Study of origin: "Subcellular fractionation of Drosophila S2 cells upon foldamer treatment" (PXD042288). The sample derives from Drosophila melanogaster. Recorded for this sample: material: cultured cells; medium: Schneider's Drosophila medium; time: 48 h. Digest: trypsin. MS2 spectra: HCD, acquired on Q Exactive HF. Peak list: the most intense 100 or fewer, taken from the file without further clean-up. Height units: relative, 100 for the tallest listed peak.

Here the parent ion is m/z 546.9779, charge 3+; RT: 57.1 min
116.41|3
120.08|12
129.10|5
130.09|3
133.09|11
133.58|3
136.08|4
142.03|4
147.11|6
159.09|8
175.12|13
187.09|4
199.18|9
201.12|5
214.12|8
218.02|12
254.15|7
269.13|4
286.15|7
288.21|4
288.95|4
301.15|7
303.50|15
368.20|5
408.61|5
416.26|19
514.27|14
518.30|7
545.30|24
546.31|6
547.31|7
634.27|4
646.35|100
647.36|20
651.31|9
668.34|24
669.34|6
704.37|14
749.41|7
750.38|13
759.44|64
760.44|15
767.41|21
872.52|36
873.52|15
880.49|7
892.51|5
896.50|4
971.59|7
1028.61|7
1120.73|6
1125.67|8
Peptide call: VNSVNPGVIITELQR (very strong)
Formula: C71H123N21O23; Species: Drosophila melanogaster; Precursor neutral mass: 1637.912 Da; Order not fixed by the main ion series: V1-N2, V4-N5, L13-Q14
Peak assignments: y1 175.12; y3 416.26; y4 545.30; y5 646.35; y6 759.44; y7 872.52; y8 971.59; y9 1028.61; y10 1125.67; b2 214.12; b3 301.15; b5 514.27; b7 668.34; b8 767.41; b9 880.49; y2-17 286.15; b7-17 651.31; b8-18 749.41; b8-17 750.38; internal PGV 254.15; internal NPG 269.13; internal VNPG 368.20; y4 M+1 546.31; y5 M+1 647.36; b7 M+1 669.34; y6 M+1 760.44; y7 M+1 873.52